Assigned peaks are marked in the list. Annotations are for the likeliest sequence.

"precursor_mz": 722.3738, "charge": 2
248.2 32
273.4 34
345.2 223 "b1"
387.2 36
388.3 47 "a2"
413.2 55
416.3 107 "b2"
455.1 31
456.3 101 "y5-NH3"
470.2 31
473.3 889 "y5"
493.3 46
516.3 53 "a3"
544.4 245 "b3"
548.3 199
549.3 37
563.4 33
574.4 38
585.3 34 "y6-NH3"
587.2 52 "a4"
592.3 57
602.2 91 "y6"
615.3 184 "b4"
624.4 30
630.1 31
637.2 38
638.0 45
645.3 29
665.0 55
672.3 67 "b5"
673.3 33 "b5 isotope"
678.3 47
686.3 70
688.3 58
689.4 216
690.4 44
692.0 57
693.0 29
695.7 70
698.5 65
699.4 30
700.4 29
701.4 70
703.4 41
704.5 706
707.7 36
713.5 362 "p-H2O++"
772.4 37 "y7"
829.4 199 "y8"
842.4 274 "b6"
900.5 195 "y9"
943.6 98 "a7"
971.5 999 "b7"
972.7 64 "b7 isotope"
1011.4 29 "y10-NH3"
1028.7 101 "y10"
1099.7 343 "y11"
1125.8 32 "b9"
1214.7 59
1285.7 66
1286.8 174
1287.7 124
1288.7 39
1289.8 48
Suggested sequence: [TMT6plex]-DAQAGK[Acetyl]EPGGSR
Confidence: 99%
Also possible: none
Calculated mass: 1442.7317 Da; Cleavages seen: 8 of 11; Protein match: Cellular tumor antigen p53 (TP53, P04637); Residues: 352-363; Taxon: Homo sapiens

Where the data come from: Material from Homo sapiens was analysed. Recorded for this sample: material: cells; health: high grade serous ovarian cancer; extract: acetyl-lysine peptide enrichment (acetylome); multiplexed conditions: cell line pairs (platinum-sensitive and resistant), carboplatin 8 h, 24 h or vehicle, plus bridge channel. Protease for the digest: trypsin. Fragmentation was carried out by CID, with Orbitrap Fusion as the instrument. Fragment masses are of low resolution, good to about 0.5 m/z.